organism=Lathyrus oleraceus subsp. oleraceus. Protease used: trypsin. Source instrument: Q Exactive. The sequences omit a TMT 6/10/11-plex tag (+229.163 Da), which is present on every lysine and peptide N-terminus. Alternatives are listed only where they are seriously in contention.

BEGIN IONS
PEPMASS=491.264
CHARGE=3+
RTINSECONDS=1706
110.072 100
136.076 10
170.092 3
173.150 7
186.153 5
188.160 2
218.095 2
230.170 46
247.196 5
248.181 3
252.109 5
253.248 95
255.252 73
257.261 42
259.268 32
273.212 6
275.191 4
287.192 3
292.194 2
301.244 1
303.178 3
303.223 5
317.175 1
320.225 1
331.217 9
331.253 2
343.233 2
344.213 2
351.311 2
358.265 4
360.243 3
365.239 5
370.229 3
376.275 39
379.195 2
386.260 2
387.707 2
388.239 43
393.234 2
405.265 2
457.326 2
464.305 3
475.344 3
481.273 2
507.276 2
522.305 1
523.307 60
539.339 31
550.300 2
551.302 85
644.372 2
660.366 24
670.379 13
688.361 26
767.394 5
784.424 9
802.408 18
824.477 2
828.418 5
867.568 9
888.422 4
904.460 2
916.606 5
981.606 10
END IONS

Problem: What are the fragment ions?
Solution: {"110.072": "immonium H", "551.302": "b3", "523.307": "a3", "230.170": "whole tag", "388.239": "b2", "376.275": "y1", "539.339": "y2", "688.361": "b4", "660.366": "a4", "802.408": "b5", "670.379": "y3", "136.076": "immonium Y", "331.217": "b1", "784.424": "y4", "252.109": "internal HN", "303.223": "a1", "767.394": "y4-NH3", "358.265": "y1-H2O", "360.243": "a2", "370.229": "b2-H2O", "904.460": "y5-NH3"}

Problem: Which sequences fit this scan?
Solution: TGYHNMYK
Match probability: 99%
Other possibilities: nothing close

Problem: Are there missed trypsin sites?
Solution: It has none.

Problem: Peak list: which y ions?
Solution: y1, y2, y3 and y4.